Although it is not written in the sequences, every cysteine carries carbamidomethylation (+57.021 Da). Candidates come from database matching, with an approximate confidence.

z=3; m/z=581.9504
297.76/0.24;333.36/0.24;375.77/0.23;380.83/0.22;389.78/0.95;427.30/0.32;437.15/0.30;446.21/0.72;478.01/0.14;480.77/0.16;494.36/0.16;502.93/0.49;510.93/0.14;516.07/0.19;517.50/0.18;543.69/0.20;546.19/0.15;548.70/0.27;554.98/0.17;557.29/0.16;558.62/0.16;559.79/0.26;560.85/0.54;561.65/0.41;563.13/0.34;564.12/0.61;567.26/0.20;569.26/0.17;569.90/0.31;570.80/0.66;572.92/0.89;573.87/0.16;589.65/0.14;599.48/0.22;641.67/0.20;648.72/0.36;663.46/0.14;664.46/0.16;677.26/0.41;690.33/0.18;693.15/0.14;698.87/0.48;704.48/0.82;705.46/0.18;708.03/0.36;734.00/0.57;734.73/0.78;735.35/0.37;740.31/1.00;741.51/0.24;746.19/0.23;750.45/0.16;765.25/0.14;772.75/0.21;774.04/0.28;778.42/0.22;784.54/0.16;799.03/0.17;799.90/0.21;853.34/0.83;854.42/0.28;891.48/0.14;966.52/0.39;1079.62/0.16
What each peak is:
  333.36 b6 2+
  380.83 b7-H2O 2+
  389.78 b7 2+
  427.30 y7 2+
  446.21 b8 2+
  502.93 b9 2+
  641.67 b11 2+
  690.33 b12-H2O 2+
  740.31 y6
  741.51 y6 13C
  778.42 b7
  853.34 y7
  854.42 y7 13C
  891.48 b8
  966.52 y8
  1079.62 y9
ID: DHGM[+15.9949]HALIIYDDLSK
Assignment confidence: 99%
PTMs: oxidation on M4
Calculated monoisotopic mass: 1742.8298 Da
Matched intensity: 32%
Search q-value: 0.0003
Residues whose order the peaks leave open: D1-A6, Y10-D11, D12-K15

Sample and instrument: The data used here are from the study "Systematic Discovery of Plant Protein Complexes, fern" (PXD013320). This sample is of Ceratopteris richardii origin. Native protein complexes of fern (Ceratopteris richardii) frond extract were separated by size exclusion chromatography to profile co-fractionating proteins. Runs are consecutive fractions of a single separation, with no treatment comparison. Sample conditions: run type: fraction series; material: frond extract; extract: native extract, size exclusion chromatography. The proteins had been digested by trypsin. Instrument used: Orbitrap Fusion. Low-resolution MS/MS; allow 0.5 m/z on fragment masses.